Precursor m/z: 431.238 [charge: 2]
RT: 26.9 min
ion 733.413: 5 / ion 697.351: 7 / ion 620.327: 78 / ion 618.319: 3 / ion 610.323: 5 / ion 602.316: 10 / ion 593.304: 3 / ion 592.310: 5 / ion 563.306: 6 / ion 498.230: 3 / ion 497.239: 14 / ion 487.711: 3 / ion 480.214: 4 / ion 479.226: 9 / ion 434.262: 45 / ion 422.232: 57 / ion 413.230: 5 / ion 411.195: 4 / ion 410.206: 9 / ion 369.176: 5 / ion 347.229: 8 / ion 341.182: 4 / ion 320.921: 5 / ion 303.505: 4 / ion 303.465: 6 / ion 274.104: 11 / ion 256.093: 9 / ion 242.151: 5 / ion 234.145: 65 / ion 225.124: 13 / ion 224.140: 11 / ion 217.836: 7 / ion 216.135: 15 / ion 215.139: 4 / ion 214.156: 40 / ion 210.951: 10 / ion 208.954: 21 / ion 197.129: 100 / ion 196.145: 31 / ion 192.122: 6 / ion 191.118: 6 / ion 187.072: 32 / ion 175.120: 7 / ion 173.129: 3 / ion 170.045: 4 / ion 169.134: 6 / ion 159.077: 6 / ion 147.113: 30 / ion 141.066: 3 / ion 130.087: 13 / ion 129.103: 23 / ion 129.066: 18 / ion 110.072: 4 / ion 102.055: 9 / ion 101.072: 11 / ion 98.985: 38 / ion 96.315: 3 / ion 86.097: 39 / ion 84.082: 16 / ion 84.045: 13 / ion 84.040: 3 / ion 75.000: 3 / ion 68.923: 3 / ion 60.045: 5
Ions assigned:
ion	m/z
y1	147.113
y2	234.145
y3	347.229
y4	434.262
y5	563.306
y6	620.327
y7	733.413
b2	242.151
y1-H2O	129.103
y1-NH3	130.087
y2-H2O	216.135
y6-H2O	602.316
b2-H2O	224.140
b2-NH3	225.124
b4-H2O	410.206
b5-H2O	497.239
b6-H2O	610.323
b7-H2O	697.351
a1	101.072
a2	214.156
p-H2O++	422.232
internal GE-CO	159.077
internal GE	187.072
internal GES-H2O	256.093
internal GES	274.104
immonium S	60.045
immonium E-H2O	84.045
immonium K-NH3	84.082
immonium L/I	86.097
immonium E	102.055
Possible peptides: {"QIGESISK": 0.99}
PTMs: none | Calculated monoisotopic mass: 860.4603 Da | Protein: Clathrin light chain (Clc, Q9VWA1) | Precursor neutral mass: 860.461 Da

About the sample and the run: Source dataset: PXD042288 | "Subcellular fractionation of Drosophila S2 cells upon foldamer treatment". In terms of species, the sample is from Drosophila melanogaster. The study examines how synthetic foldamers that mimic double-stranded DNA affect the chromatin-bound proteome, with a focus on interference with the origin recognition complex. Drosophila cells were grown with 10 µM foldamer or without foldamer for 48 h, then separated into subcellular fractions for proteomic comparison. Recorded for this sample: material: cultured cells; medium: Schneider's Drosophila medium; time: 48 h. Proteins were digested with trypsin. Run on Q Exactive HF, fragmented with HCD.